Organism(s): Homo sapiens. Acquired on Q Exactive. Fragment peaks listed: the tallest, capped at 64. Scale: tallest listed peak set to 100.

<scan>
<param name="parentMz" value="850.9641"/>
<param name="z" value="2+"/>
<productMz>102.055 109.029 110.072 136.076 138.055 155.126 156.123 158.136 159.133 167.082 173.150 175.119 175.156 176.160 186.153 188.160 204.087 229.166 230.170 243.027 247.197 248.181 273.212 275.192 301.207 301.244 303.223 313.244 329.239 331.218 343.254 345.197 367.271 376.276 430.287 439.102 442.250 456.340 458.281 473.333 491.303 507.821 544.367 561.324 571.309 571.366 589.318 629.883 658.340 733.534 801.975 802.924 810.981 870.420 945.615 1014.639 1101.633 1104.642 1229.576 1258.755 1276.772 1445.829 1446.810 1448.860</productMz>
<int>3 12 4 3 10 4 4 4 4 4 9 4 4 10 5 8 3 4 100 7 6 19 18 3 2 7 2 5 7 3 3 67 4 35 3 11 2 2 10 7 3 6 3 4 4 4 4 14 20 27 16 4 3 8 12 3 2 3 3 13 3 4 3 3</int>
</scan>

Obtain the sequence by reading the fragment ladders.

Charge 2+ and m/z 850.9641 put the neutral mass of the precursor at 1699.914 Da.

The y-ion series, read from the C-terminus, with a start of 19.018 (water plus a proton):
y1 376.276: +357.258 = K(+229.16)
y2 733.534: +357.258 = K(+229.16)
y4 945.615: +212.081 = a gap that may be D + P (this step gives no order)
Step from the final y ion to the whole peptide (MH+): 755.31 = residues left unassigned

Reading from the N-terminal end, the b series starts at a proton (1.007):
b1 345.197: +344.190 = D with the terminal +229.16
b2 442.250: +97.053 = P
b3 589.318: +147.068 = F

The complement of y 945.615 lies 167.00 from b 589.318: S(+79.97)

Partial sequence: (tmt)-DPFS(ph){212.081}K(tmt)K(tmt).

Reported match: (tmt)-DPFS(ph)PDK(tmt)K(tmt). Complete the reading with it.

Gap 212.081 -> PD (212.080)
The whole peptide comes to 1699.915 Da, against 1699.914 measured.

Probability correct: 99%
Matched peaks:
230.170	tag ion
345.197	b1
376.276	y1
733.534	y2
658.340	b4-98
801.975	precursor-98^2
629.883	y7-98^2
1258.755	y7-98
945.615	y4
870.420	b6-98
507.821	y5-98^2
589.318	b3
571.309	b3-18
561.324	a3
1014.639	y5-98
442.250	b2